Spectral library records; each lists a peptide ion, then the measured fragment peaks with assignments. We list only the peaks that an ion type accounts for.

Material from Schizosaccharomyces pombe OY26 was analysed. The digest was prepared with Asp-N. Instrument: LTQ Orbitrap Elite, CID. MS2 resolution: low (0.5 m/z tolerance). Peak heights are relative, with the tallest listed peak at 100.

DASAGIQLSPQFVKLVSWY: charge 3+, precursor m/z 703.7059
274.12 = 6 [b3]
368.35 = 3 [y2]
455.26 = 10 [y3]
456.41 = 2 [y3 iso1]
497.42 = 3 [b6-H2O]
515.31 = 3 [b6]
634.34 = 14 [y10(2+)]
756.43 = 3 [b8]
757.34 = 1 [b8 iso1]
778.73 = 10 [b15(2+)]
795.53 = 2 [y6]
798.41 = 29 [y13(2+)]
819.38 = 9 [b16-H2O(2+) or b16-NH3(2+)]
828.33 = 100 [b16(2+)]
843.41 = 4 [b9]
844.60 = 1 [b9 iso1]
871.85 = 8 [b17(2+)]
955.90 = 13 [b18-H2O(2+) or b18-NH3(2+)]
964.46 = 8 [b18(2+)]
Probability: 0.99

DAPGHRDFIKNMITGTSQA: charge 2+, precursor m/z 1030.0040
564.23 = 8 [y6]
634.28 = 11 [b6]
677.29 = 5 [y7]
749.19 = 8 [b7]
790.29 = 4 [y8-H2O]
878.16 = 9 [b8-H2O or b16(2+)]
896.34 = 9 [b8]
897.29 = 7 [b8 iso1]
922.28 = 8 [y9]
937.28 = 42 [y17(2+)]
963.47 = 18 [y18-H2O(2+)]
972.84 = 100 [y18(2+)]
981.34 = 12 [a9]
985.86 = 19 [b18(2+)]
1050.32 = 8 [y10]
1051.44 = 6 [y10 iso1]
1137.46 = 17 [b10]
1163.44 = 4 [y11]
1234.43 = 4 [b11-NH3]
1251.54 = 5 [b11]
1310.57 = 9 [y12]
1382.61 = 7 [b12]
1495.63 = 12 [b13]
1496.69 = 13 [b13 iso1]
Probability: 0.99